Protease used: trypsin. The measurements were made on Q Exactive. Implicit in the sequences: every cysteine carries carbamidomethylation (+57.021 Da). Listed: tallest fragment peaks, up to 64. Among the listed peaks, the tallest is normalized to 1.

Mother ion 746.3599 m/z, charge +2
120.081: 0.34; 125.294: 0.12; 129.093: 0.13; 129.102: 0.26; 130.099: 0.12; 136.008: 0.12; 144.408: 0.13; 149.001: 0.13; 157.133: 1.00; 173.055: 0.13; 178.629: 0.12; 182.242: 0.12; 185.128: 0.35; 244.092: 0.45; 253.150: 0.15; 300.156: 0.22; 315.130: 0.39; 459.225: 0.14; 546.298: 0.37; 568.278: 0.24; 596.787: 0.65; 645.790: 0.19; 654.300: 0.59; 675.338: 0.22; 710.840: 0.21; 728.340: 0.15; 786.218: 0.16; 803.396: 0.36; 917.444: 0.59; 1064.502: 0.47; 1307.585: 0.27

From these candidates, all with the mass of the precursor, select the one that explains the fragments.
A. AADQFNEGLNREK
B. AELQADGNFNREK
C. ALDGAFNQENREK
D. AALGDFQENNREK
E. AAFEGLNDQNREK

The peptide is ALDGAFNQENREK (C).

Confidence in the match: almost certain, 99%
Peak labels: 120.081 immonium F | 129.102 y1-H2O | 157.133 a2 | 173.055 DG internal | 185.128 b2 | 244.092 EN internal | 300.156 b3 | 459.225 y7 2+ | 546.298 y4 | 568.278 y9 2+ | 596.787 y10 2+ | 645.790 y11-NH3 2+ | 654.300 y11 2+ | 675.338 y5 | 710.840 y12 2+ | 803.396 y6 | 917.444 y7 | 1064.502 y8 | 1307.585 y11